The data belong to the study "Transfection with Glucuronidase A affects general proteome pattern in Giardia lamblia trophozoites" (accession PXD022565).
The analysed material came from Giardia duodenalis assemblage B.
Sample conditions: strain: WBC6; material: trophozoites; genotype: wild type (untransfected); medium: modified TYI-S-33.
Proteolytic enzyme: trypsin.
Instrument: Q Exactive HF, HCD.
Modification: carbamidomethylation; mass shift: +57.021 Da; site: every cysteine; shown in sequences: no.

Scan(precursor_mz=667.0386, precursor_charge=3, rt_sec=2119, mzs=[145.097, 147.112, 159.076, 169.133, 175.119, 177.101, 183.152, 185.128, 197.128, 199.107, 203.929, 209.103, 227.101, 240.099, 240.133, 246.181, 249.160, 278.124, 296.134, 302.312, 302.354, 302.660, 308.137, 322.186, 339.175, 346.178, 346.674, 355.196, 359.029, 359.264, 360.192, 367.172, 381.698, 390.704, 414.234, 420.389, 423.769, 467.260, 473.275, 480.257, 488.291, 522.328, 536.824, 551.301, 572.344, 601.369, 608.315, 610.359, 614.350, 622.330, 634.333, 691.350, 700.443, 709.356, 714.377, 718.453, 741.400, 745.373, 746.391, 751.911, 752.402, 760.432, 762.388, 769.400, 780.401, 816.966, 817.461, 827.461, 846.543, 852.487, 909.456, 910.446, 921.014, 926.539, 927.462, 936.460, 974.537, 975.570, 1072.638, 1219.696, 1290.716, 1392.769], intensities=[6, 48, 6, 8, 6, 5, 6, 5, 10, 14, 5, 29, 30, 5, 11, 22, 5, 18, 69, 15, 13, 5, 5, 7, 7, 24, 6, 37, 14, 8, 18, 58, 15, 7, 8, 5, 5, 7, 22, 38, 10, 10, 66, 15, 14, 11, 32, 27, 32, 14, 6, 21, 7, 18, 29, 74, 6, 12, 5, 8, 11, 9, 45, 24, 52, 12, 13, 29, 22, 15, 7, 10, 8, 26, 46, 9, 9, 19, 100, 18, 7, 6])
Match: SAHAIQTAFPEKPVYLVK (confident, 99%)
Mods: none
Mass error: +0.1 ppm
Matched intensity: 81%
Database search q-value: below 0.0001
Source protein: Rhodanese family protein (QR46_0888, A0A132NYE5)
Observed mass: 1998.094 Da
Matched peaks:
y1 147.112
y2 246.181
y3 359.264
y4 522.328
y6 718.453
y7 846.543
y7^2+ 423.769
y8 975.570
y8^2+ 488.291
y9 1072.638
y9^2+ 536.824
y10 1219.696
y10^2+ 610.359
y13^2+ 760.432
y14^2+ 816.966
y15^2+ 852.487
y16^2+ 921.014
y16^3+ 614.350
b2 159.076
b3 296.134
b4 367.172
b5 480.257
b6 608.315
b7 709.356
b8 780.401
b8^2+ 390.704
b9 927.462
y13-NH3^2+ 751.911
b3-H2O 278.124
b7-H2O 691.350
b7-H2O^2+ 346.178
b7-NH3^2+ 346.674
b8-H2O 762.388
b8-H2O^2+ 381.698
b9-H2O 909.456
b9-NH3 910.446
a4 339.175
a8 752.402
internal PV-CO 169.133
internal AI 185.128
internal PV 197.128
internal PE-CO 199.107
internal AH 209.103
internal PE 227.101
internal HAI 322.186
internal PEK 355.196
internal PVY 360.192
internal AIQT 414.234
internal PVYL 473.275
internal PVYLV 572.344
internal PEKPVY 714.377
y14^2+ isotope 817.461